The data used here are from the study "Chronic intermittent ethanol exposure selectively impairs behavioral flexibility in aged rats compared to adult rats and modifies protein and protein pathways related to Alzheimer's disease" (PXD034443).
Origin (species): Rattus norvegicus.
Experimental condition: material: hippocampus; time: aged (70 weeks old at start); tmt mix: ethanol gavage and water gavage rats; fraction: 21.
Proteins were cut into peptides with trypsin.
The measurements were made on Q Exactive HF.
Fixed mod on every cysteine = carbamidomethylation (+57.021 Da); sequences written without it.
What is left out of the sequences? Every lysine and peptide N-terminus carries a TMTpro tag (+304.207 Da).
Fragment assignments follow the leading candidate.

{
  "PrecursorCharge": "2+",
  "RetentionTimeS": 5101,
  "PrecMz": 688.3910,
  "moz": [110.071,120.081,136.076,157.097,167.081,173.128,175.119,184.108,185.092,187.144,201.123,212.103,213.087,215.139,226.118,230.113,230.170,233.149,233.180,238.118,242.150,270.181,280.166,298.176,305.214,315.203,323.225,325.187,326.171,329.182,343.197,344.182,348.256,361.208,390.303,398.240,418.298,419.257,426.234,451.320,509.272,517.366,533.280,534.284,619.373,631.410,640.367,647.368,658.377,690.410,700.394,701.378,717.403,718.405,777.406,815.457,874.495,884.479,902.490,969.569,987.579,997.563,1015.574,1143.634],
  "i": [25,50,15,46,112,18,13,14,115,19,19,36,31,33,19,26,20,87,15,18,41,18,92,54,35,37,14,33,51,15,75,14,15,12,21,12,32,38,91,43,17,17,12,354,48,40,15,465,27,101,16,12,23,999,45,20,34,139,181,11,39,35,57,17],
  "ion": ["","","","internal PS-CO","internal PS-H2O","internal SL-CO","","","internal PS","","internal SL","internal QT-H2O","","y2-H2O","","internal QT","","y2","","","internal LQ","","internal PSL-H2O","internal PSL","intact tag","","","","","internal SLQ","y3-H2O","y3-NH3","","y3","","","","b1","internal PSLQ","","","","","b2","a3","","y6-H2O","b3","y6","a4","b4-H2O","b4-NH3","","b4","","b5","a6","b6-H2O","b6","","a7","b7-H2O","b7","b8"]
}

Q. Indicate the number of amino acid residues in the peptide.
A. Residues: 10.

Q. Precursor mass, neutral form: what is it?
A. Evaluating 2 × (m/z − 1.00728) gives 1374.767 Da.

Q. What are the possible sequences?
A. NDLAPSLQTL (near certain)

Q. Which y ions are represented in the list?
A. y2, y3 and y6.

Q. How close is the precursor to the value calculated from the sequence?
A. Calculated m/z: 688.3912; error: -0.4 ppm.